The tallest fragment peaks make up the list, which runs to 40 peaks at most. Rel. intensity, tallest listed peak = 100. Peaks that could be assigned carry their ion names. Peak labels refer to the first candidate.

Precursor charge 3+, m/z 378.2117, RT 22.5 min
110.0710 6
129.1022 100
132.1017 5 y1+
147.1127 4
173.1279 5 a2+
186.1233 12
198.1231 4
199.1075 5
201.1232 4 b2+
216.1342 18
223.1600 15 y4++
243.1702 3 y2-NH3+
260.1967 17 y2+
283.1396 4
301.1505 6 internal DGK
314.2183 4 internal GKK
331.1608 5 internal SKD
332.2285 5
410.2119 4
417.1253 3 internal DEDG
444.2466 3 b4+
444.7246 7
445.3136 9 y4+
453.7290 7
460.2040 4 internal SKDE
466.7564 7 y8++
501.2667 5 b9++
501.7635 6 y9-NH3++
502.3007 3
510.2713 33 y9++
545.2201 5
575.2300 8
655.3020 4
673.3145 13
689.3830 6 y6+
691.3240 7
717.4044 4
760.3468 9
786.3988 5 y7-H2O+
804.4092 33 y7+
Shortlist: {"LSKDEDGKKL": "99%"}
Mods: none
Calculated monoisotopic mass: 1131.6136 Da
Precursor mass error: -0.2 ppm
Matched intensity: 44%
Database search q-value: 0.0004
Precursor neutral mass: 1131.613 Da

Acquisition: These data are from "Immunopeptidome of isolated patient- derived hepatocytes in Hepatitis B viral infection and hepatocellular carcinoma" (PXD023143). organism=Homo sapiens. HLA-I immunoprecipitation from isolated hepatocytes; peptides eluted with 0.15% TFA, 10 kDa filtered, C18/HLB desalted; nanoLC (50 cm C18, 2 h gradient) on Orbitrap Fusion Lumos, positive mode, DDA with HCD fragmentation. Conditions of this sample: extract: HLA-I bound peptides (immunoprecipitation). Digestion protocol: none (no protease). Acquired on Orbitrap Fusion Lumos with HCD.